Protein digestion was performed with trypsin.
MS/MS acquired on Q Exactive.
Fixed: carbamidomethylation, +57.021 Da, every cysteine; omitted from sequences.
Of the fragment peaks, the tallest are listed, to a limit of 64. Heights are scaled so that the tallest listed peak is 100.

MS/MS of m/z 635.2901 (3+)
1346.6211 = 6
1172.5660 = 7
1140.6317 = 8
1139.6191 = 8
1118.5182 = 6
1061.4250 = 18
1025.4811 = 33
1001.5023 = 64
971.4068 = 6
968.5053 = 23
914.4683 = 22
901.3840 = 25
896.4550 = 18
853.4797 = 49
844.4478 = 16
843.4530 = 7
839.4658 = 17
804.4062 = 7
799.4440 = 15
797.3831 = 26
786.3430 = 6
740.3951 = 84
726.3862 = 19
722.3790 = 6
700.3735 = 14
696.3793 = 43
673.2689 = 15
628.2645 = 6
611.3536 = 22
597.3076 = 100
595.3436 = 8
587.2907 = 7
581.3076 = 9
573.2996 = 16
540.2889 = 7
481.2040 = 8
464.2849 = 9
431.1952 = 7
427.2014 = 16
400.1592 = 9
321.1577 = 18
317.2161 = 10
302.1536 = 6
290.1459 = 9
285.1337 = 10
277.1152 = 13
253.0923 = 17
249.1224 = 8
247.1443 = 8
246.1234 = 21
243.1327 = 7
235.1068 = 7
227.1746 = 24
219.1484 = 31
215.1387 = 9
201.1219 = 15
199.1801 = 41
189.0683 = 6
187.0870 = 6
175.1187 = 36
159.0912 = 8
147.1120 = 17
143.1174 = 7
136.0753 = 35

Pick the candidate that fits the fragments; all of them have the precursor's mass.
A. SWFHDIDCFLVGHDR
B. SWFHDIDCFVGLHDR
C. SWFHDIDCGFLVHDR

(B)

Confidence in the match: confident
Peaks accounted for: 597.3076: y5 | 696.3793: y6 | 175.1187: y1 | 901.3840: b7 | 246.1234: a2 | 1061.4250: b8 | 427.2014: y3 | 673.2689: b5 | 290.1459: y2 | 400.1592: int FHD | 159.0912: immonium W | 481.2040: int HDID | 843.4530: y7 | 540.2889: y4 | 1118.5182: y9 | 786.3430: b6 | 1346.6211: y11